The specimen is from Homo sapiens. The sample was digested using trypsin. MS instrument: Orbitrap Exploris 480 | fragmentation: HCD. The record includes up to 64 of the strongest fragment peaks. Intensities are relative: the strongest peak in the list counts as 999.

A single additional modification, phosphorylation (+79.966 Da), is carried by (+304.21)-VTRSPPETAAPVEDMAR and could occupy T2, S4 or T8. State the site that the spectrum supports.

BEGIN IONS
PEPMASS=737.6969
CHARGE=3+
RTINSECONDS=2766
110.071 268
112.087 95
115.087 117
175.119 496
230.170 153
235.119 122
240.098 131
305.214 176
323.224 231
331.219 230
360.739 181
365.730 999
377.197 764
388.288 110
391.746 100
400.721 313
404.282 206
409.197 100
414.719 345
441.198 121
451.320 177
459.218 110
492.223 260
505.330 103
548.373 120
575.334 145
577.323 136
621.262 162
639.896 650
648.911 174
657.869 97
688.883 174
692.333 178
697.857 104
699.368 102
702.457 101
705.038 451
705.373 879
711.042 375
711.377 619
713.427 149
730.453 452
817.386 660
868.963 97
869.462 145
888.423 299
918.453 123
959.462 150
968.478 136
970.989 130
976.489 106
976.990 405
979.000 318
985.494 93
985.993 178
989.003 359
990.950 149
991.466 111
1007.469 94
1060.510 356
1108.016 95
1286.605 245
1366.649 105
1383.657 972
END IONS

So it is S4: (+304.21)-VTRS(+79.97)PPETAAPVEDMAR. S4 accounts for b3^2 at 331.219 and b2 at 505.330, which T2 cannot do. Putting the modification on S4 matches b4^2 at 414.719, y10 at 1060.510 and y13 at 1383.657; putting it on T8 does not.

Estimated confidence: confident
Fragment matches: Imm-R-NH3 = 112.087 | y1 = 175.119 | whole tag = 305.214 | b3^2 = 331.219 | b4-H3PO4^2 = 365.730 | y3 = 377.197 | b1 = 404.282 | y7^2 = 409.197 | b4^2 = 414.719 | int(PVED) = 441.198 | y4 = 492.223 | b2 = 505.330 | y5 = 621.262 | y13^2 = 692.333 | b10^2 = 697.857 | precursor-H3PO4^3 = 705.038 | precursor-H3PO4^3 M+1 = 705.373 | b4-H3PO4 = 730.453 | y7 = 817.386 | b14-H3PO4^2 = 868.963 | b14-H3PO4^2 M+1 = 869.462 | y8 = 888.423 | y9 = 959.462 | y10 = 1060.510 | y12 = 1286.605 | y13 = 1383.657